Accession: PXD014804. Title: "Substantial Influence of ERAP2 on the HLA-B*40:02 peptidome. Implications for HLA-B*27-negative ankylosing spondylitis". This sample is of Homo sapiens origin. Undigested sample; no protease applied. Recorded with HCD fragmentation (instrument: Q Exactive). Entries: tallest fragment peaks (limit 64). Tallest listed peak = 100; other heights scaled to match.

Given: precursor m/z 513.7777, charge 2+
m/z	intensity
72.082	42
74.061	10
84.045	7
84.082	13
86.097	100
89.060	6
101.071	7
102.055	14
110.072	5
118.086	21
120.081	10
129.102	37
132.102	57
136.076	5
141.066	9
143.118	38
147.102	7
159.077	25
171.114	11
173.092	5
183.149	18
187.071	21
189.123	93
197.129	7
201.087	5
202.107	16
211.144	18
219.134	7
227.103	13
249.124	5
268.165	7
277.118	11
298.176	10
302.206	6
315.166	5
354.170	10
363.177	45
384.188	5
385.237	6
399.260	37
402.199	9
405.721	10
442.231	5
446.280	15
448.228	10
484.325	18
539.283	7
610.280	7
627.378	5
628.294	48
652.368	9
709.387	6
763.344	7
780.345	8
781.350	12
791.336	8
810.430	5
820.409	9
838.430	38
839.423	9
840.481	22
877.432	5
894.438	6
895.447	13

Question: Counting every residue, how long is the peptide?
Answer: The peptide has 10 residues.

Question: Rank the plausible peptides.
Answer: {"GEKSPEPLGL": 0.99}

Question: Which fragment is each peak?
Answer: 84.045 = imm. E-H2O, 84.082 = imm. K-NH3, 86.097 = imm. L/I, 102.055 = imm. E, 132.102 = y1, 159.077 = a2, 171.114 = y2-H2O, 183.149 = internal PL-CO, 187.071 = b2, 189.123 = y2, 211.144 = internal PL, 227.103 = internal PE, 268.165 = internal PLG, 302.206 = y3, 315.166 = b3, 354.170 = b7-H2O^2+, 363.177 = b7^2+, 384.188 = b4-H2O, 399.260 = y4, 402.199 = b4, 442.231 = internal EKSP, 448.228 = b9^2+, 610.280 = b6-H2O, 628.294 = b6, 810.430 = a8, 838.430 = b8, 840.481 = y8, 877.432 = b9-H2O, 895.447 = b9

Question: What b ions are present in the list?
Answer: b2, b3, b4, b6, b7, b8 and b9.

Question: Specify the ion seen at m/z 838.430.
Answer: m/z 838.430 is identified as b8, representing the first 8 residues (GEKSPEPL), charge 1+.

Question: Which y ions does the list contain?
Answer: y1, y2, y3, y4 and y8.